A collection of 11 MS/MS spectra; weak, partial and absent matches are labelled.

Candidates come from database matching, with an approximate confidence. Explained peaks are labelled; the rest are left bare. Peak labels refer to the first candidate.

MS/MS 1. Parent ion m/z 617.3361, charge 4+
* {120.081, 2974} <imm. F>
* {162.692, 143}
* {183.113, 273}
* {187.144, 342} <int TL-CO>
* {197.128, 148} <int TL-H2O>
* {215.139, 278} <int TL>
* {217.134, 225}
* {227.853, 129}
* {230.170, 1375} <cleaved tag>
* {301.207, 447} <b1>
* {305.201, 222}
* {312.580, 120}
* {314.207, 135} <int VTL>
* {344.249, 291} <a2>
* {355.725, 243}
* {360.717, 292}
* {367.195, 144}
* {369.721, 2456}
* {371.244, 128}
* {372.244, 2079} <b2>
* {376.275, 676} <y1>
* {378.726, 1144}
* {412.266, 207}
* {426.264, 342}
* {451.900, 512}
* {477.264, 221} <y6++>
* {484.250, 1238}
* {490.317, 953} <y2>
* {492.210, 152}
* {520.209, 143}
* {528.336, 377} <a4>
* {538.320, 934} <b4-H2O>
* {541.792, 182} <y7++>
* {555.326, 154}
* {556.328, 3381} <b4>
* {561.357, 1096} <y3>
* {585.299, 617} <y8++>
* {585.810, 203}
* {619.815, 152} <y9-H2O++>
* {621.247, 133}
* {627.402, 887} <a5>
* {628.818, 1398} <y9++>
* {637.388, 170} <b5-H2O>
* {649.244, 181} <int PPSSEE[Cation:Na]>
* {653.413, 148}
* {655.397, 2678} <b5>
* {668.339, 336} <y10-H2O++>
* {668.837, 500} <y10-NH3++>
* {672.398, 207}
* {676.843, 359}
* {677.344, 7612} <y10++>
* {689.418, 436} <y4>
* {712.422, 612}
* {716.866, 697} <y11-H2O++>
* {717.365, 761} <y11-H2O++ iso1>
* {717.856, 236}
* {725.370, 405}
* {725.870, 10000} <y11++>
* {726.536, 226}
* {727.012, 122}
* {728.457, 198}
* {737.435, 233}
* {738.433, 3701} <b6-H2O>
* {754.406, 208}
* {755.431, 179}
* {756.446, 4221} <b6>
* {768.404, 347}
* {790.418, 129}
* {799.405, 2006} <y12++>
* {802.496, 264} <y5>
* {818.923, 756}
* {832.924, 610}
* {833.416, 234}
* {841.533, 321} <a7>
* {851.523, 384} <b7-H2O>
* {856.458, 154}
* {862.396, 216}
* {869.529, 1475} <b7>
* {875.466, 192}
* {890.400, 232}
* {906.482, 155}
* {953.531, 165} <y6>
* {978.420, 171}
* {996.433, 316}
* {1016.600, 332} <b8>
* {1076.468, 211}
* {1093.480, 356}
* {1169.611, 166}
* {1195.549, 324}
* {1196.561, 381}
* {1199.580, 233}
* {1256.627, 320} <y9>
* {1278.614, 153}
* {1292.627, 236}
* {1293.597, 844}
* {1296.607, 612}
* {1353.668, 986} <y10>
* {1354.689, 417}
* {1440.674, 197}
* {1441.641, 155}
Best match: [TMT6plex]-AAPSVTLFPPSSEELQANK[TMT6plex], carrying a sodium ion in place of a proton (+21.982 Da) at an undetermined site
Confidence in the match: good
Neutral mass: 2465.315 Da

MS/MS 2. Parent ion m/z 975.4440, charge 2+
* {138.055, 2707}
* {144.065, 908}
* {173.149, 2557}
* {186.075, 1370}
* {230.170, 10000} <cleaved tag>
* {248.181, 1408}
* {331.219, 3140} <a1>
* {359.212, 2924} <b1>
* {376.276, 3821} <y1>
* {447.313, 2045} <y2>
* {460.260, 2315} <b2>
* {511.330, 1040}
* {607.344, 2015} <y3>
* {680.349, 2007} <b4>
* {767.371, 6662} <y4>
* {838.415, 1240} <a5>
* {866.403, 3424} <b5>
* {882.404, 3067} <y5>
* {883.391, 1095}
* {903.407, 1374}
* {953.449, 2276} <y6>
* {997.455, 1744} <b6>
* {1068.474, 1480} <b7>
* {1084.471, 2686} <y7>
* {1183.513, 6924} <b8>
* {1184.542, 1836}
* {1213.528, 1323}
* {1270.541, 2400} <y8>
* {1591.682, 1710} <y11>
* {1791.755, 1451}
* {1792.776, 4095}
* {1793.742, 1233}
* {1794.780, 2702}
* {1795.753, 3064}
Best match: [TMT6plex]-ETYGE[Carbamidomethyl]MADC[Carbamidomethyl]C[Carbamidomethyl]AK[TMT6plex]
Confidence in the match: fair
Neutral mass: 1948.873 Da

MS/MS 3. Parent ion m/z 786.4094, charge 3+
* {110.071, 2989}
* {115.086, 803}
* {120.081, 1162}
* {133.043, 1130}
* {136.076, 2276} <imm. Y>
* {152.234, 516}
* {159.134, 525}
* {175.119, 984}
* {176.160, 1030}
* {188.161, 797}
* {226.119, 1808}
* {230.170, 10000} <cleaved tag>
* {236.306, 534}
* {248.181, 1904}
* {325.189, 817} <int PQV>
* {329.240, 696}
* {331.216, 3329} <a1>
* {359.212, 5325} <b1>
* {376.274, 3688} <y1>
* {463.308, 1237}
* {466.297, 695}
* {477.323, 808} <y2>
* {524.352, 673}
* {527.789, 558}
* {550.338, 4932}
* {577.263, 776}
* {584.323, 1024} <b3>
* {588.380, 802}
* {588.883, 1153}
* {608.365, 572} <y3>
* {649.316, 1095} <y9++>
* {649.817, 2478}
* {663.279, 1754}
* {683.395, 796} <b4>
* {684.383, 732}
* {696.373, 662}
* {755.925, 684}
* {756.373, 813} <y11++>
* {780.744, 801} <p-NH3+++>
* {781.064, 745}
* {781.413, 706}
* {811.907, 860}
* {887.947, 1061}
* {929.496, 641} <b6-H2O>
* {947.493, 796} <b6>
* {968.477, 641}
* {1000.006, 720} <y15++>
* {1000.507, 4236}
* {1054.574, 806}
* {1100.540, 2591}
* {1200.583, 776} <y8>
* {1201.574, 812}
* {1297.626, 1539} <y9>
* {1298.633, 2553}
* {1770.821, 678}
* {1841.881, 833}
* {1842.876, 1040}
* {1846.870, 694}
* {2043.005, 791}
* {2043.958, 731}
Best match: [TMT6plex]-EPQVYTLPPSQEEMTK[TMT6plex] + a sodium ion in place of a proton (+21.982 Da) (site open)
Confidence in the match: good
Neutral mass: 2356.206 Da

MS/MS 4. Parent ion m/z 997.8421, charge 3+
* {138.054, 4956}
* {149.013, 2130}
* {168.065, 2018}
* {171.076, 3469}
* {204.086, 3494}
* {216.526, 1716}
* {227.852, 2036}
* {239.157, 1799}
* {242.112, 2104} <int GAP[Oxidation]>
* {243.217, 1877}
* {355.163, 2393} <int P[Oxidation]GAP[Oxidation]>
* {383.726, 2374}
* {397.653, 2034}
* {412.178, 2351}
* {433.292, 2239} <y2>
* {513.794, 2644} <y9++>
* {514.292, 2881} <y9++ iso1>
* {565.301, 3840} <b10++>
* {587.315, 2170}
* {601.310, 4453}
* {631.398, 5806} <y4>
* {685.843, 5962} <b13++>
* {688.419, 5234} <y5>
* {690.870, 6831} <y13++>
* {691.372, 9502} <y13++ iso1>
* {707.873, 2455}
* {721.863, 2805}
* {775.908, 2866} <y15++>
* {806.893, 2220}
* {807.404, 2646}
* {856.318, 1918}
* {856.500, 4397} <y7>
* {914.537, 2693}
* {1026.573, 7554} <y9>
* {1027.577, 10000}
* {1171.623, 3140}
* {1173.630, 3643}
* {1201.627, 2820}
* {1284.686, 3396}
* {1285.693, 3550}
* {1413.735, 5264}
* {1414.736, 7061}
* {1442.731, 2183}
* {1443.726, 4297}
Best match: [TMT6plex]-GDRGETGAVGAP[Oxidation]GAP[Oxidation]GPP[Oxidation]GSP[Oxidation]GPAGPTGK[TMT6plex]
Confidence in the match: speculative
Neutral mass: 2990.504 Da

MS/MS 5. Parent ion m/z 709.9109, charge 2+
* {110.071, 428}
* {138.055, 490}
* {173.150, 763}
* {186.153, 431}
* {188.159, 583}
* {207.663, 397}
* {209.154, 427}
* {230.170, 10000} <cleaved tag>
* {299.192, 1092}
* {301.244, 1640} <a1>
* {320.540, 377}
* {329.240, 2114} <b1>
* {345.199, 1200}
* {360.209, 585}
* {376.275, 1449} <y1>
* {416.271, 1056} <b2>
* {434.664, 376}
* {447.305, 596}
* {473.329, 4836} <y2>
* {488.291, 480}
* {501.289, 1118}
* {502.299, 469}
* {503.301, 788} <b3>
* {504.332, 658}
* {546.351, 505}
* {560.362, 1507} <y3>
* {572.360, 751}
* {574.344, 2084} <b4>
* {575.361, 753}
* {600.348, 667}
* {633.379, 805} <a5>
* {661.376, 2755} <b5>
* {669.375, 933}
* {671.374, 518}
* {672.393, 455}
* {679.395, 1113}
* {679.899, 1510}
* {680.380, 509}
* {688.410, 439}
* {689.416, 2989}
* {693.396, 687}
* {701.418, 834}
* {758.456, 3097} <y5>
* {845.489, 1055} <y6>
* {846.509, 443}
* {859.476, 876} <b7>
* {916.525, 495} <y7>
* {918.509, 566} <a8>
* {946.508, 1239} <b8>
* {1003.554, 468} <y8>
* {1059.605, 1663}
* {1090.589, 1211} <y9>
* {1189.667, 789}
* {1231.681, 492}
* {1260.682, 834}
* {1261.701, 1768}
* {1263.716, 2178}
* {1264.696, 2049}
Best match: [TMT6plex]-VSSASPTSPK[TMT6plex]
Confidence in the match: good
Modifications: a TMT 6/10/11-plex tag on the N-terminus and a TMT 6/10/11-plex tag on K10; Mass error: -7.7 ppm; Matched intensity: 53%; Neutral mass: 1417.807 Da; Peptide ends: one end was not made by the enzyme

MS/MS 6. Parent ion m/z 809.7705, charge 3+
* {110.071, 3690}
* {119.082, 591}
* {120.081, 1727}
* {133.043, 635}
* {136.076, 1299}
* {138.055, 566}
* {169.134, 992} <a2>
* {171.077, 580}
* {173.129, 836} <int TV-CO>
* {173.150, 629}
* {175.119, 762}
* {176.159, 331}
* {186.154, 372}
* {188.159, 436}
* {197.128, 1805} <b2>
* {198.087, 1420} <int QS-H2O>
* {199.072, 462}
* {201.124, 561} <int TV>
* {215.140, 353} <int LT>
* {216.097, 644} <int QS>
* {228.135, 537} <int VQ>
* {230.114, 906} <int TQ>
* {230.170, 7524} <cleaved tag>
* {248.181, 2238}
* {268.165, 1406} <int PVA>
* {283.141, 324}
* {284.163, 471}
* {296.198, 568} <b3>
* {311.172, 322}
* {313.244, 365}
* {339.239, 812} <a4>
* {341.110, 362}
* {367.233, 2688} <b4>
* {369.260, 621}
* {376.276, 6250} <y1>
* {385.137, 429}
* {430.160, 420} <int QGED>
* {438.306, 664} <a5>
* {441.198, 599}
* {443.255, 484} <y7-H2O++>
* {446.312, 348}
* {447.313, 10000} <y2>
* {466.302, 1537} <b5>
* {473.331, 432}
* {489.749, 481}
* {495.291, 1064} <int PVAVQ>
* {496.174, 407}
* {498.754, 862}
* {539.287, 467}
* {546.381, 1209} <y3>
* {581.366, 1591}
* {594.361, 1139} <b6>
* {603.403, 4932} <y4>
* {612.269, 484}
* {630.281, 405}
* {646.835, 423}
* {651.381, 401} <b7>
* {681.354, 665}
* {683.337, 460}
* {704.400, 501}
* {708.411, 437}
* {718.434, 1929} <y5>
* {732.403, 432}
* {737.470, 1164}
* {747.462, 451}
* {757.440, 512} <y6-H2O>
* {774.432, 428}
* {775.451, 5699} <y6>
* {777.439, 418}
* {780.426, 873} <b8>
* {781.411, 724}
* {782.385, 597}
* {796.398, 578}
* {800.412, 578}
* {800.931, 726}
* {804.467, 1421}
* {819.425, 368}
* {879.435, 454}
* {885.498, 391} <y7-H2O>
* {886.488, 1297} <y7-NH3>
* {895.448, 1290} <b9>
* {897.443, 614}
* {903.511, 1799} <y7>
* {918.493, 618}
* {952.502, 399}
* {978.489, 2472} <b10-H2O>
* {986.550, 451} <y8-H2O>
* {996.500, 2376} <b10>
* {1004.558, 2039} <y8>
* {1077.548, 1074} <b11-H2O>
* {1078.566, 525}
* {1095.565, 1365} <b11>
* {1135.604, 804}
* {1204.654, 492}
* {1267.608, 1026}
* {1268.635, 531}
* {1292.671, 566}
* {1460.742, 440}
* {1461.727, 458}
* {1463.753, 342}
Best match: VPVAVQGEDTVQSLTQGDGVAK[TMT6plex]
Confidence in the match: firm
Modifications: a TMT 6/10/11-plex tag on K22; Mass error: +1.7 ppm; Matched intensity: 64%; Neutral mass: 2426.290 Da

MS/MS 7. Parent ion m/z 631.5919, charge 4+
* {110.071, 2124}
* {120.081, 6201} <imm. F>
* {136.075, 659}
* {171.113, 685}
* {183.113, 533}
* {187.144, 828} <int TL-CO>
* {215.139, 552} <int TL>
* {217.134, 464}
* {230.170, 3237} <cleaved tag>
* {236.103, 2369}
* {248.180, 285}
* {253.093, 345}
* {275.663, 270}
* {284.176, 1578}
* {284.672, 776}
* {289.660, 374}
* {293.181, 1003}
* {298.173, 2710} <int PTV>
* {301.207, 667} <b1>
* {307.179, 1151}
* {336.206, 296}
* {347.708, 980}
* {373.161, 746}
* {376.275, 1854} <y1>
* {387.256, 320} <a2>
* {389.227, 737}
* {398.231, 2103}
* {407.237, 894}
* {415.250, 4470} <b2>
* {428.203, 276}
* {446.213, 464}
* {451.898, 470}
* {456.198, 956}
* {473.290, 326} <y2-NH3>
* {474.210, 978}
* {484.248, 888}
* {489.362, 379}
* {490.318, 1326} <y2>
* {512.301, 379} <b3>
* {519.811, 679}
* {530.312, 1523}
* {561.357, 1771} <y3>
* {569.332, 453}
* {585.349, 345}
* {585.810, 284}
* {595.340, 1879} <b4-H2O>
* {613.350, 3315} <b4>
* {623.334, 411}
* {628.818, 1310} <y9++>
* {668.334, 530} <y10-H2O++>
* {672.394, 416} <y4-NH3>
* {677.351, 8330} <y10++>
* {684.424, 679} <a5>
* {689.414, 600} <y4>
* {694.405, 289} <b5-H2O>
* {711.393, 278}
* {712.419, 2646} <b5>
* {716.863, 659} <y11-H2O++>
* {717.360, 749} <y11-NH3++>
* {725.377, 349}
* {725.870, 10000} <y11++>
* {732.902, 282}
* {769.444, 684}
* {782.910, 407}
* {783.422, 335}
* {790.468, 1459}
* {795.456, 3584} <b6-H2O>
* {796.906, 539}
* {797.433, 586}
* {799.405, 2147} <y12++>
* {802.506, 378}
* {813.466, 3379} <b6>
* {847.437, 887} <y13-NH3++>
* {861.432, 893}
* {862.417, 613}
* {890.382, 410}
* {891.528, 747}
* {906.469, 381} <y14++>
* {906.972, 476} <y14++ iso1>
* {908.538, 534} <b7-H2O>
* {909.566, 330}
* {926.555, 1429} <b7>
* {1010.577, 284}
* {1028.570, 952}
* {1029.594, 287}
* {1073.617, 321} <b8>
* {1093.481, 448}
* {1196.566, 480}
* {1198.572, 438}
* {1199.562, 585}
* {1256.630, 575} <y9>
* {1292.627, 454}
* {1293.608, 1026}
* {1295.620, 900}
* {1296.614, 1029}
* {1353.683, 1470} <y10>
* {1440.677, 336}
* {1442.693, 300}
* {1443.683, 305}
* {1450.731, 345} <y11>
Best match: [TMT6plex]-ANPTVTLFPPSSEELQANK[TMT6plex] with a sodium ion in place of a proton (+21.982 Da) (unlocalised)
Confidence in the match: good
Neutral mass: 2522.338 Da

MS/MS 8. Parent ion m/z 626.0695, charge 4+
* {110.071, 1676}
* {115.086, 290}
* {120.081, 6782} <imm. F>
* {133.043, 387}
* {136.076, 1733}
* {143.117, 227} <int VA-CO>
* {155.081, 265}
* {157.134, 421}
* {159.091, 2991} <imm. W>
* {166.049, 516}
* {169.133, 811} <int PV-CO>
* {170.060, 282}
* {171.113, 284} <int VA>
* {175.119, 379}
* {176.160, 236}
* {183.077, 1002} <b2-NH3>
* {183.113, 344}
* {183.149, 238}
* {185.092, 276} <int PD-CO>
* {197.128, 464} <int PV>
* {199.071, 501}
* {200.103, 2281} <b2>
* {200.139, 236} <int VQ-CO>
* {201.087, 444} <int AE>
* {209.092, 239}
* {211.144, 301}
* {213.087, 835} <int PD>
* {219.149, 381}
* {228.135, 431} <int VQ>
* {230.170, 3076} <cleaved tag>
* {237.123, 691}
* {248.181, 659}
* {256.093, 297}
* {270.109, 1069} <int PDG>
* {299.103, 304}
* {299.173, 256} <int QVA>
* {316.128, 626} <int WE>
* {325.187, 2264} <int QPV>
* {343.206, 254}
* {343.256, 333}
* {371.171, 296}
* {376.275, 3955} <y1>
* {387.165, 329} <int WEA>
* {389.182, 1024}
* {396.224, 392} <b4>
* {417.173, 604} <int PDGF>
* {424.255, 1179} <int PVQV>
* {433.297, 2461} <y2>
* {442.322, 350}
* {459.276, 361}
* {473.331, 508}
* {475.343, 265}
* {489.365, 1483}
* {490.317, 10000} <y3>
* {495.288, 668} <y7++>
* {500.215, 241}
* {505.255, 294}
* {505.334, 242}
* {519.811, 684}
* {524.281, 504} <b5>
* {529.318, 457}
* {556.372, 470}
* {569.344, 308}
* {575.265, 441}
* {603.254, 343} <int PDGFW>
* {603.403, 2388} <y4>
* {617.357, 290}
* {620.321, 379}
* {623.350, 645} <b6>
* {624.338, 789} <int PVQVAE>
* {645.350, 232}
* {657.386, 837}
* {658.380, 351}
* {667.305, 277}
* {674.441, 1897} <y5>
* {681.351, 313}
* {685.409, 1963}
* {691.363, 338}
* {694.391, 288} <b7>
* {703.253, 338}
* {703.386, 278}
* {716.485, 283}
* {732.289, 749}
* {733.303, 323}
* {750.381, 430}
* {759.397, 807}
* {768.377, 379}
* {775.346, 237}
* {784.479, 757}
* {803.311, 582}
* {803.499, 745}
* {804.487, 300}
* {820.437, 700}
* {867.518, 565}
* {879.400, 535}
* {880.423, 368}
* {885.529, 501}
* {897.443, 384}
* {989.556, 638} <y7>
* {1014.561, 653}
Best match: AQPVQVAEGSEPDGFWEALGGK[TMT6plex]
Confidence in the match: firm
Modifications: a TMT 6/10/11-plex tag on K22; Mass error: +2.1 ppm; Matched intensity: 61%; Neutral mass: 2500.249 Da

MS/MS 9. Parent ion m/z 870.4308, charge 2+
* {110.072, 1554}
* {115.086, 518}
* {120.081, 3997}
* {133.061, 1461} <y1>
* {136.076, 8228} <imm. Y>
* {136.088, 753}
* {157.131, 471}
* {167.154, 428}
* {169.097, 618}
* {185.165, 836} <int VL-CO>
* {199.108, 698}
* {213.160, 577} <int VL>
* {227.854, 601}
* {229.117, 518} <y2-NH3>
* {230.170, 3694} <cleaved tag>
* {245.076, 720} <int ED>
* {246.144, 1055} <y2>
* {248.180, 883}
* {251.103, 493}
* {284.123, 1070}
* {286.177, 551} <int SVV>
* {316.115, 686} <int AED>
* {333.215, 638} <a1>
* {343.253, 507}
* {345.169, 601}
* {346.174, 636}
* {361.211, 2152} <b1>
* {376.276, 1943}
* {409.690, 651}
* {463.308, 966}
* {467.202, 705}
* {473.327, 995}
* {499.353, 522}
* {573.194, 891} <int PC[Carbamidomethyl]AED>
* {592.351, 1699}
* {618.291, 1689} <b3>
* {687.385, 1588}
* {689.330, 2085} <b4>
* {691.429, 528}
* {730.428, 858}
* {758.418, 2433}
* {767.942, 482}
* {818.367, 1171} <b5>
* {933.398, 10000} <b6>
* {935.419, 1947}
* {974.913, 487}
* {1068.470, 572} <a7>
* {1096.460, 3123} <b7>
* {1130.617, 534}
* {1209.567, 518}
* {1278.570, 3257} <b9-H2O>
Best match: [TMT6plex]-MPC[Carbamidomethyl]AEDYLSVVLN
Confidence in the match: firm
Modifications: a TMT 6/10/11-plex tag on the N-terminus and carbamidomethylation on C3; Mass error: -0.1 ppm; Matched intensity: 59%; Neutral mass: 1738.847 Da; Peptide ends: one end was not made by the enzyme

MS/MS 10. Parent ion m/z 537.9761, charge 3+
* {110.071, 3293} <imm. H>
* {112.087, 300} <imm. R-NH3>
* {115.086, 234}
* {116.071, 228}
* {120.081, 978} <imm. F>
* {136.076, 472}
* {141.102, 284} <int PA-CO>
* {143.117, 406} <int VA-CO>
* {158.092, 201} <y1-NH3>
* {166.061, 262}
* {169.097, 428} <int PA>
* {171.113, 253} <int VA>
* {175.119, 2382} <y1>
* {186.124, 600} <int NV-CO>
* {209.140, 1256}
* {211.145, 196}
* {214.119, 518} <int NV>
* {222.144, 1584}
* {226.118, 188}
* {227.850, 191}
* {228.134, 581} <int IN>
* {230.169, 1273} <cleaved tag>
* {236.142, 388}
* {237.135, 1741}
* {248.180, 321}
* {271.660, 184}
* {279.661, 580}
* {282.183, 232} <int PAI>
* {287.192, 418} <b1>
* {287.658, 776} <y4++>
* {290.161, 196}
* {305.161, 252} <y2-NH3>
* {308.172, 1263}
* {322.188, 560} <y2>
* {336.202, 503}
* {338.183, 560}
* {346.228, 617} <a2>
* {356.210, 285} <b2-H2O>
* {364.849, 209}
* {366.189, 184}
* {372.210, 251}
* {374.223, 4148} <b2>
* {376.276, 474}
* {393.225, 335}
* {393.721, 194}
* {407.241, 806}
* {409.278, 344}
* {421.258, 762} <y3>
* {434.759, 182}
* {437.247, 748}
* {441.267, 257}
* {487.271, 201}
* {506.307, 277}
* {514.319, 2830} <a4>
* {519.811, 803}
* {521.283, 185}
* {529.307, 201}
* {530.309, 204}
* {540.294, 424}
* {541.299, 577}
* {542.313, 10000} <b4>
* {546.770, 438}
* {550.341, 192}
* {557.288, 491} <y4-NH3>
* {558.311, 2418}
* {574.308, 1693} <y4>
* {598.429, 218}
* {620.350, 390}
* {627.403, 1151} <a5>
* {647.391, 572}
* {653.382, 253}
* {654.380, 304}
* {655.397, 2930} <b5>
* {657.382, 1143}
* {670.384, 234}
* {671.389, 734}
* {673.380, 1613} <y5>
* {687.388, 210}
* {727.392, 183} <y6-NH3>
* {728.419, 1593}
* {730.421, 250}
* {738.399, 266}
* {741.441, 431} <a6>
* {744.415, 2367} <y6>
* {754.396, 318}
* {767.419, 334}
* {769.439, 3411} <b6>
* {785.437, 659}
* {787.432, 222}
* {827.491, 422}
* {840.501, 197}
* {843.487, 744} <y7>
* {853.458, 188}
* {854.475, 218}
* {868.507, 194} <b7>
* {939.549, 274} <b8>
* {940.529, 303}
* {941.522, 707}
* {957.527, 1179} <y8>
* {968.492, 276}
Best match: [TMT6plex]-GSPAINVAVH[Oxidation]VFR
Confidence in the match: fair
Neutral mass: 1610.906 Da

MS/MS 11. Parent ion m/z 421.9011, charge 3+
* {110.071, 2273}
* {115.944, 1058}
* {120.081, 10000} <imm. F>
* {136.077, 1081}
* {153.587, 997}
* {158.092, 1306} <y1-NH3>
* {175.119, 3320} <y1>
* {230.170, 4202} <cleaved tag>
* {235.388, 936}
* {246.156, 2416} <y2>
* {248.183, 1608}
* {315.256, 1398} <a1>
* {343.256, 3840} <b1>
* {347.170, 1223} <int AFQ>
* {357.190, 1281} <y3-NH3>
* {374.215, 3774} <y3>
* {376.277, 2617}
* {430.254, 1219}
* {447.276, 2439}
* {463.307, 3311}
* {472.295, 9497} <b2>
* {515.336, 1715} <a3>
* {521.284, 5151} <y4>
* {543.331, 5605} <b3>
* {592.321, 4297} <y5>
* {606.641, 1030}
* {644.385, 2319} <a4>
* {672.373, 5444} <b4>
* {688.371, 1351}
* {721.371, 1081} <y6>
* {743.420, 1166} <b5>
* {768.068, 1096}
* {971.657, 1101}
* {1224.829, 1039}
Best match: [TMT6plex]-LQ[Deamidated]AEAFQAR
Confidence in the match: firm
Modifications: a TMT 6/10/11-plex tag on the N-terminus and deamidation on Q2; Mass error: -0.6 ppm; Matched intensity: 75%; Neutral mass: 1262.681 Da

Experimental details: Sample from Homo sapiens. The study characterizes the vitreous proteome and phosphoproteome of patients with idiopathic epiretinal membrane, compared with patients with idiopathic macular hole as controls, to find fibrosis-related biomarkers and therapeutic targets. Samples were TMT-labelled and pooled, with parallel reaction monitoring used for verification. Vitreous lysed with protease and phosphatase inhibitors, acetone-precipitated, trypsin-digested, TMT-labelled, high-pH RP fractionated into 9 fractions, IMAC phosphopeptide enrichment; nanoLC-MS/MS on Orbitrap Exploris 480 with FAIMS, DDA HCD. Sample details: material: vitreous humor. Digestion enzyme: trypsin. Instrument: Orbitrap Exploris 480, HCD.